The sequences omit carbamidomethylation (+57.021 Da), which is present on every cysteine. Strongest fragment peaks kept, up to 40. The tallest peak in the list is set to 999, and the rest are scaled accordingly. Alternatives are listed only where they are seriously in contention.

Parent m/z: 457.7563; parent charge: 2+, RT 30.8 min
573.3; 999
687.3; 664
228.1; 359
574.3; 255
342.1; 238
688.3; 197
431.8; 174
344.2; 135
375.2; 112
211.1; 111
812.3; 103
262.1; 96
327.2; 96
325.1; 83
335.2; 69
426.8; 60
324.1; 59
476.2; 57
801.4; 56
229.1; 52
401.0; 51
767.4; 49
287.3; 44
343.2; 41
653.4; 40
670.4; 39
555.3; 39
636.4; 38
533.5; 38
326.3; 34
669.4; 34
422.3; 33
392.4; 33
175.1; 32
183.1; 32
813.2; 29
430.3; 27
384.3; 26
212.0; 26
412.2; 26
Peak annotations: y1 at 175.1, b2-NH3 at 211.1, b2 at 228.1, y2 at 262.1, y5^2+ at 287.3, b3-H2O at 324.1, b3-NH3 at 325.1, b3 at 342.1, y6^2+ at 344.2, y3 at 375.2, y4 at 476.2, y5-H2O at 555.3, y5 at 573.3, y5 iso1 at 574.3, b6 at 653.4, y6-H2O at 669.4, y6-NH3 at 670.4, y6 at 687.3, y6 iso1 at 688.3, y7 at 801.4
Proposed sequence: LNNPTLSR (99%)
PTMs: none
Backbone bonds with an ion: 7 of 7
Precursor neutral mass: 913.498 Da
Residues whose order the peaks leave open: none

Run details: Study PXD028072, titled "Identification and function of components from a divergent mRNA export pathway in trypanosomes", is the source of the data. The sample originates from Trypanosoma cruzi Dm28c. Conditions of this sample: strain: Dm28c; genotype: wild type. Protease for the digest: trypsin. MS used: LTQ Orbitrap XL ETD. Fragment m/z values are accurate only to about 0.5.